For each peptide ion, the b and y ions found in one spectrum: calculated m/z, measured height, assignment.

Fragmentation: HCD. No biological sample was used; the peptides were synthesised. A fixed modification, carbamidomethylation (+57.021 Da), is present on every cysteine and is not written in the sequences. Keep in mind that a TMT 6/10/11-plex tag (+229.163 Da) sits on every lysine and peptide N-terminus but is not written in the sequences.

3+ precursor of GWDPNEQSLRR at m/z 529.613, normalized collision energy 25
175.12[22] [y1]
330.20[33] [y5²⁺]
500.27[999] [y8²⁺]
588.30[445] [b3]
706.86[43] [b10²⁺]
928.44[11] [b6]

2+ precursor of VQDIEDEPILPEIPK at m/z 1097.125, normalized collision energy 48
329.24[390] [b1]
376.28[220] [y1]
457.30[220] [b2]
473.33[739] [y2]
572.32[999] [b3]
586.41[40] [y3]
685.41[160] [b4]
812.51[30] [y5]
814.45[110] [b5]
929.48[390] [b6]
1058.52[150] [b7]
1155.57[20] [b8]

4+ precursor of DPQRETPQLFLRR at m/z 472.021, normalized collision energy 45
175.12[430] [y1]
222.66[20] [y3²⁺]
296.19[40] [y4²⁺]
331.22[20] [y2]
345.20[999] [b1]
352.73[20] [y5²⁺]
363.71[80] [b4²⁺]
416.76[20] [y6²⁺]
428.23[70] [b5²⁺]
442.25[40] [b2]
444.30[30] [y3]
465.29[110] [y7²⁺]
478.75[180] [b6²⁺]
514.30[110] [y12³⁺]
515.81[20] [y8²⁺]
570.31[40] [b3]
580.33[30] [y9²⁺]
704.46[20] [y5]

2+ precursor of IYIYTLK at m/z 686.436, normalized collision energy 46
343.25[999] [b1]
376.28[430] [y1]
489.36[190] [y2]
506.32[869] [b2]
590.41[180] [y3]
619.40[280] [b3]
753.47[150] [y4]
782.46[100] [b4]
866.55[20] [y5]
883.51[20] [b5]
1029.62[20] [y6]

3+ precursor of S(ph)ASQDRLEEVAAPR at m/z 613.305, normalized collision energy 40
175.12[979] [y1]
272.17[500] [y2]
343.21[260] [y3]
397.17[150] [b1]
414.25[609] [y4]
477.72[70] [b6²⁺]
513.31[629] [y5]
520.80[999] [y9²⁺]
598.78[90] [b8²⁺]
642.36[739] [y6]
663.30[280] [b9²⁺]
683.30[60] [b4]
685.85[260] [y12²⁺]
712.83[200] [b10²⁺]
721.37[270] [y13²⁺]
748.35[120] [b11²⁺]
771.40[569] [y7]
884.48[450] [y8]

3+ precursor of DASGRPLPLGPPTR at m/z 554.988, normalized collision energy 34
175.12[400] [y1]
345.20[200] [b1]
358.70[999] [b5²⁺]
463.77[200] [b7²⁺]
597.35[799] [b10²⁺]
659.88[400] [y13²⁺]
737.43[599] [y7]
744.92[400] [b13²⁺]
947.57[599] [y9]

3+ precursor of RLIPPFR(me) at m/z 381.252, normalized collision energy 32
189.13[519] [y1]
193.64[699] [b1²⁺]
217.13[100] [y3²⁺]
250.18[290] [b2²⁺]
265.66[390] [y4²⁺]
306.72[559] [b3²⁺]
336.20[70] [y2]
355.25[480] [b4²⁺]
386.27[150] [b1]
403.78[320] [b5²⁺]
433.26[779] [y3]
477.31[150] [b6²⁺]
499.36[90] [b2]
530.31[999] [y4]
612.44[80] [b3]
643.39[90] [y5]
756.48[60] [y6]

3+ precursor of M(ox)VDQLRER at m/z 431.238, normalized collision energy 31
175.12[200] [y1]
287.18[30] [y4²⁺]
304.16[80] [y2]
351.21[999] [y5²⁺]
377.21[70] [b1]
408.72[20] [y6²⁺]
458.25[90] [y7²⁺]
460.26[10] [y3]
476.27[40] [b2]
494.78[10] [b6²⁺]
559.30[30] [b7²⁺]
591.30[120] [b3]
719.36[20] [b4]

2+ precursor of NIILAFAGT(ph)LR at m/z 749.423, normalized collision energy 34
288.20[999] [y2]
344.21[490] [b1]
457.30[619] [b2]
570.38[539] [b3]
683.47[440] [b4]
744.34[40] [y6]
754.50[500] [b5]
815.38[40] [y7]
901.57[280] [b6]
928.47[30] [y8]
972.61[220] [b7]
1029.63[70] [b8]